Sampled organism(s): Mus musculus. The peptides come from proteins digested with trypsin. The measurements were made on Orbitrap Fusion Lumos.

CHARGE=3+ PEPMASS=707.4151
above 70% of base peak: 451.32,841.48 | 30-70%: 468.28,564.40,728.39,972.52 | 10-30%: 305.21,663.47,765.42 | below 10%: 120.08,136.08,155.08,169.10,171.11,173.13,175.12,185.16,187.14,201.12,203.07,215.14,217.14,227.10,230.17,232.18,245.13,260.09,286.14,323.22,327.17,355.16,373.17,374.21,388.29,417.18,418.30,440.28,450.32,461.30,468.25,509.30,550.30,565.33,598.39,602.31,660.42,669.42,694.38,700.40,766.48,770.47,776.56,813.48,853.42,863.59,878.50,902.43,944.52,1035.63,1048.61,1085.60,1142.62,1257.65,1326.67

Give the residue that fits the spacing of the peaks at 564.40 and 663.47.
A difference of 99.07 is observed; it matches valine (V), residue mass 99.07.

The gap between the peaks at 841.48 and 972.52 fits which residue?
The spacing of 131.04 matches methionine (M), whose residue mass is 131.04.

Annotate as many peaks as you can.
451.32 y1, 564.40 y2, 663.47 y3, 776.56 y4, 863.59 y5, 1035.63 y7, 468.28 b1, 565.33 b2, 728.39 b3, 841.48 b4, 972.52 b5, 1085.60 b6, 1142.62 b7, 1257.65 b8, 1326.67 b9-H2O, 440.28 a1, 700.40 a3, 813.48 a4, 944.52 a5, 171.11 int(LG), 173.13 int(SL-CO), 201.12 int(SL), 203.07 int(DS), 217.14 int(LM-CO), 245.13 int(LM), 260.09 int(GDS), 286.14 int(LGD), 373.17 int(LGDS), 374.21 int(PYL), 417.18 int(MLGD), 136.08 immonium Y, 305.21 intact tag

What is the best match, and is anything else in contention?
[TMTpro]-YPYLMLGDSLVLK[TMTpro] (confidence 0.99)

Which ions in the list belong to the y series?
y1, y2, y3, y4, y5 and y7.

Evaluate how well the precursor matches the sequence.
The calculated m/z equals 707.4156; accordingly, the error equals -0.6 ppm.

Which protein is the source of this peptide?
Protein O-glucosyltransferase 3 (Poglut3, G5E897), residues 378 to 390.

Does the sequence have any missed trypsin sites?
Zero.